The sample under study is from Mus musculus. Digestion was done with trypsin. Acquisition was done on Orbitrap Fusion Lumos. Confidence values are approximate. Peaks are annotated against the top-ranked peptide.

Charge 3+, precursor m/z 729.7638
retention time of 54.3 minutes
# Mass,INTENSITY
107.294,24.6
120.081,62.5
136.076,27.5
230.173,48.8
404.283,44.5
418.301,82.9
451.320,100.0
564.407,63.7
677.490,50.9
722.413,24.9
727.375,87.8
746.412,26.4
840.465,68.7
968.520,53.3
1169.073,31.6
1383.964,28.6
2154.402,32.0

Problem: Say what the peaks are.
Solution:
451.320 → y1
727.375 → b3
840.465 → b4
564.407 → y2
968.520 → b5
677.490 → y3
404.283 → b1
136.076 → imm Y

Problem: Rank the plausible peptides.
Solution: [+304.2071]-VYC[+57.0215]LQTEAQLILK[+304.2071] (secure, 99%)

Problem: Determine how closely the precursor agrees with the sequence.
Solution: Calculation gives m/z 729.7616, hence an error of +3.0 ppm.

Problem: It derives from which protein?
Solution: Ifngr2 protein (Ifngr2, Q63953), residues 202 to 214.